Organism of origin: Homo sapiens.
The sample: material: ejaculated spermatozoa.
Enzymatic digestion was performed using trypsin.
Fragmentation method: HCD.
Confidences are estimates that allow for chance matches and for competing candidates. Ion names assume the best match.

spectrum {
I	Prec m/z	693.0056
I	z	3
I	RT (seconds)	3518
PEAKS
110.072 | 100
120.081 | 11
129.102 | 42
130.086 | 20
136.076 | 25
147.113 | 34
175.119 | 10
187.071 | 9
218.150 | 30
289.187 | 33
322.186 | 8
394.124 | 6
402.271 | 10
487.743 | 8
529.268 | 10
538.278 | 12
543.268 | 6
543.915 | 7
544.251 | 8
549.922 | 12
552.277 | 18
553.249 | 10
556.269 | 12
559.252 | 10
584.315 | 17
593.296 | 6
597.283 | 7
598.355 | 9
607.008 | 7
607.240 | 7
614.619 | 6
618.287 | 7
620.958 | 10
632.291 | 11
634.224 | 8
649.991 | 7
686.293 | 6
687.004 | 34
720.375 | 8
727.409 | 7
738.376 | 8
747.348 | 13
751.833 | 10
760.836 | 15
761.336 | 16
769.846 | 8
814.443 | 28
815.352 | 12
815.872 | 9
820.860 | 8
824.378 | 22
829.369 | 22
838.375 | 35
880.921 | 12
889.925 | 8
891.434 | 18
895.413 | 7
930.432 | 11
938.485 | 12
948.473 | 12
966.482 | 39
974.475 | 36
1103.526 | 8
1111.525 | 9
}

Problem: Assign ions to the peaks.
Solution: 147.113 is y1; 218.150 is y2; 289.187 is y3; 402.271 is y4; 727.409 is y7; 814.443 is y8; 974.475 is y9; 487.743 is y9²⁺; 1111.525 is y10; 556.269 is y10²⁺; 747.348 is y14²⁺; 649.991 is y18³⁺; 187.071 is b2; 584.315 is b5; 966.482 is b9; 552.277 is b10²⁺; 632.291 is b11²⁺; 769.846 is b14²⁺; 838.375 is b15²⁺; 930.432 is b17²⁺; 129.102 is y1-H2O; 130.086 is y1-NH3; 880.921 is y16-NH3²⁺; 720.375 is b7-H2O; 948.473 is b9-H2O; 543.268 is b10-H2O²⁺; 760.836 is b14-H2O²⁺; 761.336 is b14-NH3²⁺; 829.369 is b15-H2O²⁺; 938.485 is a9; 687.004 is parent-H2O³⁺; 322.186 is HIA internal; 110.072 is immonium H

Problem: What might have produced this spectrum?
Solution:
1. EGIQRPGPMHC[Carbamidomethyl]SSTHIAAK (99%)